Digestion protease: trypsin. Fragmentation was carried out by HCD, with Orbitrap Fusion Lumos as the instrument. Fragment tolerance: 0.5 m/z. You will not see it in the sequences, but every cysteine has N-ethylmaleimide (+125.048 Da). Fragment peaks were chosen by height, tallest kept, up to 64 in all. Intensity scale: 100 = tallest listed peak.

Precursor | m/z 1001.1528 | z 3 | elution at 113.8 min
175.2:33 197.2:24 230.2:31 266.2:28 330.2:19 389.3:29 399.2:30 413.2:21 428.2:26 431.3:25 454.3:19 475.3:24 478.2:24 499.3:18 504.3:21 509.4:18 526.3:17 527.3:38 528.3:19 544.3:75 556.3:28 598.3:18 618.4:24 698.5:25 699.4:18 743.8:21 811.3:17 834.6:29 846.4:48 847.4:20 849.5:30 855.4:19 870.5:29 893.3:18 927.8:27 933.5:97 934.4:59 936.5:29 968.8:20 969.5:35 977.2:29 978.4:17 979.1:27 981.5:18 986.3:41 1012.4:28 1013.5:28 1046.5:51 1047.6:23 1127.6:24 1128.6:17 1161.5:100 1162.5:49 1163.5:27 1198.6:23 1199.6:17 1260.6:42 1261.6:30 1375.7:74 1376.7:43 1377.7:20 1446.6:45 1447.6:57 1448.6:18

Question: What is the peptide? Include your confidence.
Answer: TQSNLPTSLEGLSNLADVDLSCNDLTR
Posterior probability: 99%
Also possible: none

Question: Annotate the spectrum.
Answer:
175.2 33 y1
197.2 24 ?
230.2 31 b2
266.2 28 ?
330.2 19 ?
389.3 29 y3
399.2 30 ?
413.2 21 b4-H2O
428.2 26 ?
431.3 25 b4
454.3 19 ?
475.3 24 ?
478.2 24 ?
499.3 18 ?
504.3 21 y4
509.4 18 ?
526.3 17 b5-H2O
527.3 38 b5-NH3
528.3 19 ?
544.3 75 b5
556.3 28 ?
598.3 18 ?
618.4 24 y5
698.5 25 ?
699.4 18 ?
743.8 21 ?
811.3 17 b8-H2O
834.6 29 ?
846.4 48 y6
847.4 20 y6 iso1
849.5 30 ?
855.4 19 ?
870.5 29 ?
893.3 18 ?
927.8 27 ?
933.5 97 y7
934.4 59 y7 iso1
936.5 29 ?
968.8 20 ?
969.5 35 b19-H2O++
977.2 29 ?
978.4 17 ?
979.1 27 ?
981.5 18 ?
986.3 41 ?
1012.4 28 ?
1013.5 28 ?
1046.5 51 y8
1047.6 23 y8 iso1
1127.6 24 ?
1128.6 17 ?
1161.5 100 y9
1162.5 49 y9 iso1
1163.5 27 ?
1198.6 23 ?
1199.6 17 ?
1260.6 42 y10
1261.6 30 y10 iso1
1375.7 74 y11
1376.7 43 y11 iso1
1377.7 20 ?
1446.6 45 y12
1447.6 57 ?
1448.6 18 ?

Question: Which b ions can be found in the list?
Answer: b2, b4 and b5.

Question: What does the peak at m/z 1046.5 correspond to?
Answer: m/z 1046.5 is labelled y8, which refers to the last 8 residues (LSCNDLTR), charge 1+.